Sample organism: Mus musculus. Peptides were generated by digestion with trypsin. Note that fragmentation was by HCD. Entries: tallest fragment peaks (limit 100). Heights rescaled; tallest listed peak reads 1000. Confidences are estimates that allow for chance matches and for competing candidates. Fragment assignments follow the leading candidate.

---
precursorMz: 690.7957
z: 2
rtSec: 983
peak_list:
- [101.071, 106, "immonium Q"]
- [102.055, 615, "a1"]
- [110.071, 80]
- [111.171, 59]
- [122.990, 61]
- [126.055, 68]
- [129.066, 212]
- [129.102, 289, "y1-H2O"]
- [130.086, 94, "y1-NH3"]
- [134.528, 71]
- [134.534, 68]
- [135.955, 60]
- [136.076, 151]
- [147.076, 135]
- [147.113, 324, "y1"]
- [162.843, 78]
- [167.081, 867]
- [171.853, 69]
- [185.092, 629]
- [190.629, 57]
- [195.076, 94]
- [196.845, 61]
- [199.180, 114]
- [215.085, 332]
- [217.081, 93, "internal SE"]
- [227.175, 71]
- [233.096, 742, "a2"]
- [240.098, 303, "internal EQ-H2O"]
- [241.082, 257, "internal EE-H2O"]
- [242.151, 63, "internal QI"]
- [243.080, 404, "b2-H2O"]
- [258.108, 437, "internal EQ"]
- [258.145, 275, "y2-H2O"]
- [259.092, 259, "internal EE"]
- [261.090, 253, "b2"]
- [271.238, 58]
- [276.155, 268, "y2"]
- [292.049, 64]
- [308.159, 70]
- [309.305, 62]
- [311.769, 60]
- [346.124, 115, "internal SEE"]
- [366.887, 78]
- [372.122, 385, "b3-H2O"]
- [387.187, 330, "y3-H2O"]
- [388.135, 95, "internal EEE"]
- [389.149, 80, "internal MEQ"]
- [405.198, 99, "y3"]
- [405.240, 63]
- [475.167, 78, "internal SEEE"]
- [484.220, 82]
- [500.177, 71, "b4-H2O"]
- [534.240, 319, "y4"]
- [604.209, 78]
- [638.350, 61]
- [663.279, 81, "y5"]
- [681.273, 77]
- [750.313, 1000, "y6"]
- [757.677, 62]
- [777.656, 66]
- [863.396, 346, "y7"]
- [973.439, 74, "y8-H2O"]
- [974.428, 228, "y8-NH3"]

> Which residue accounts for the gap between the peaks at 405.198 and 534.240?
A gap of 129.042 fits glutamate (E), residue mass 129.043.

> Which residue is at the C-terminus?
Lysine (K)

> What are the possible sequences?
EMEQISEEEEK [very high, 99%]

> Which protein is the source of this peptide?
Harmonin (Ush1c, Q9ES64), residues 359 to 369.

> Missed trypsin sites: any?
None present.

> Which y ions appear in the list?
y1, y2, y3, y4, y5, y6 and y7.

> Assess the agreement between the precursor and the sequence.
Theory gives m/z 690.7954; the error is then +0.4 ppm.